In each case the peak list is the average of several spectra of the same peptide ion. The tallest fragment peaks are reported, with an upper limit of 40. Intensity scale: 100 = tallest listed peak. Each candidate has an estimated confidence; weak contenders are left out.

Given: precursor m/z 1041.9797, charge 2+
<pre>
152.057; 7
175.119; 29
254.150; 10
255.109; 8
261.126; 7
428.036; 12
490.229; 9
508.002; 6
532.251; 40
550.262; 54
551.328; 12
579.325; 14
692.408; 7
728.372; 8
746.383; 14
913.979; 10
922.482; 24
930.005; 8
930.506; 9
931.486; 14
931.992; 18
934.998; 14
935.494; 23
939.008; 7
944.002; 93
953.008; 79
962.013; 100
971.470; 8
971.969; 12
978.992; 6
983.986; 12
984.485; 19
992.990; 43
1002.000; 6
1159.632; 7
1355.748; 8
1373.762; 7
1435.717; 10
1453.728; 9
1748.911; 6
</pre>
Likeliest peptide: AT(ph)VLGHIQRGGS(ph)PVPYDR, about even, 50% / ATVLGHIQRGGS(ph)PVPY(ph)DR, less likely, 10%
Peak annotations for the first candidate:
* 175.119 = y(1)
* 254.150 = b(3)-H3PO4
* 532.251 = y(4)-H2O
* 550.262 = y(4)
* 728.372 = y(6)-H2O
* 746.383 = y(6)
* 992.990 = prec-H3PO4++
* 1435.717 = b(14)-H3PO4

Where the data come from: The sample was prepared from Escherichia coli. Fragmentation | HCD.